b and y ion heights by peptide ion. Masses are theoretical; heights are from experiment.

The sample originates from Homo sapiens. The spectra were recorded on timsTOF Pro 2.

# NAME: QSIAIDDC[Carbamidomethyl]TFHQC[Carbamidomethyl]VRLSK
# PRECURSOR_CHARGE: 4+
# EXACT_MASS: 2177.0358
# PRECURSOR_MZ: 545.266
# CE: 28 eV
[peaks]
329.182 / 72 b3,
400.219 / 28 b4,
513.303 / 43 b5,
514.277 / 66 y8 2+,
587.811 / 100 y9 2+,
602.398 / 57 y5,
628.330 / 77 b6,
638.335 / 78 y10 2+,
718.350 / 61 y11 2+,
743.357 / 56 b7,
762.429 / 34 y6,
775.864 / 97 y12 2+,
833.377 / 51 y13 2+,
889.919 / 50 y14 2+,
890.488 / 27 y7,
925.438 / 60 y15 2+,
1027.547 / 28 y8
END

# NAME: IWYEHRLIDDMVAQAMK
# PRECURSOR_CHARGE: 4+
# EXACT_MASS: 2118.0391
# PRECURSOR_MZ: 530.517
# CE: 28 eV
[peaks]
300.171 / 45 b2,
324.181 / 64 y6 2+,
349.190 / 61 y3,
443.222 / 68 b6 2+,
463.234 / 36 b3,
477.249 / 14 y4,
548.286 / 87 y5,
592.277 / 36 b4,
613.819 / 32 b9 2+,
647.354 / 48 y6,
671.333 / 100 b10 2+,
729.336 / 30 b5,
736.853 / 74 b11 2+,
786.387 / 75 b12 2+,
821.906 / 26 b13 2+,
828.913 / 30 y14 2+,
893.422 / 24 y8,
998.521 / 45 b7,
1472.699 / 34 b11
END

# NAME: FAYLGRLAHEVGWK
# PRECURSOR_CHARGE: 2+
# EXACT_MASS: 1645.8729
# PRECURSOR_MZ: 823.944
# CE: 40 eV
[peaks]
333.192 / 55 y2,
382.176 / 28 b3,
390.214 / 100 y3,
489.282 / 15 y4,
552.282 / 28 b5,
618.325 / 58 y5,
708.383 / 38 b6,
755.383 / 64 y6,
821.467 / 47 b7,
826.421 / 4 y7,
892.504 / 72 b8,
939.505 / 30 y8,
1029.563 / 19 b9,
1152.627 / 32 y10,
1158.605 / 63 b10,
1257.674 / 28 b11,
1265.711 / 57 y11,
1314.695 / 24 b12,
1428.775 / 17 y12,
1500.775 / 24 b13
END

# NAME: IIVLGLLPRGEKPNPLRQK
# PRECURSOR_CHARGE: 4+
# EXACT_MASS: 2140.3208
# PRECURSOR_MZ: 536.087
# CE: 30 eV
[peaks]
227.175 / 28 b2,
321.208 / 36 y5 2+,
326.244 / 21 b3,
378.230 / 4 y6 2+,
426.756 / 25 y7 2+,
490.804 / 20 y8 2+,
496.349 / 13 b5,
544.357 / 19 y4,
581.371 / 26 b11 2+,
641.409 / 46 y5,
645.419 / 12 b12 2+,
710.413 / 34 y12 2+,
755.452 / 30 y6,
766.955 / 22 y13 2+,
823.497 / 23 y14 2+,
852.007 / 100 y15 2+,
852.505 / 83 y7,
908.549 / 55 y16 2+,
958.084 / 26 y17 2+,
980.600 / 16 y8,
1419.818 / 15 y12
END

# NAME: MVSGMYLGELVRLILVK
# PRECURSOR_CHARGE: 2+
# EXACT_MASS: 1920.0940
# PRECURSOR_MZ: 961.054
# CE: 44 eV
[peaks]
359.265 / 71 y3,
506.210 / 62 b5,
585.433 / 99 y5,
741.535 / 61 y6,
782.358 / 100 b7,
953.687 / 41 y8,
1082.730 / 36 y9,
1139.751 / 86 y10,
1252.835 / 31 y11,
1690.992 / 17 y15
END

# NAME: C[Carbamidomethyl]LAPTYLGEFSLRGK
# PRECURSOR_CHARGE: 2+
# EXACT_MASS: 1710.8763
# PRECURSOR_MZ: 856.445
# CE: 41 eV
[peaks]
274.122 / 41 b2,
345.159 / 100 b3,
360.235 / 74 y3,
442.212 / 32 b4,
473.319 / 73 y4,
543.260 / 27 b5,
560.352 / 55 y5,
707.420 / 50 y6,
819.407 / 34 b7,
876.428 / 36 b8,
893.484 / 82 y8,
1005.471 / 42 b9,
1006.568 / 78 y9,
1152.539 / 31 b10,
1169.631 / 62 y10,
1367.732 / 24 y12,
1438.769 / 36 y13,
1508.757 / 11 b13
END

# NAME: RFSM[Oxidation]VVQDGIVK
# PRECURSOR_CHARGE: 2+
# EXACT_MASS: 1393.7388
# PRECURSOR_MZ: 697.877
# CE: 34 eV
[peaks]
304.177 / 88 b2,
416.287 / 82 y4,
531.314 / 100 y5,
637.313 / 49 b5,
736.381 / 9 b6,
758.441 / 8 y7,
979.467 / 59 b8,
1036.488 / 58 b9,
1149.572 / 58 b10
END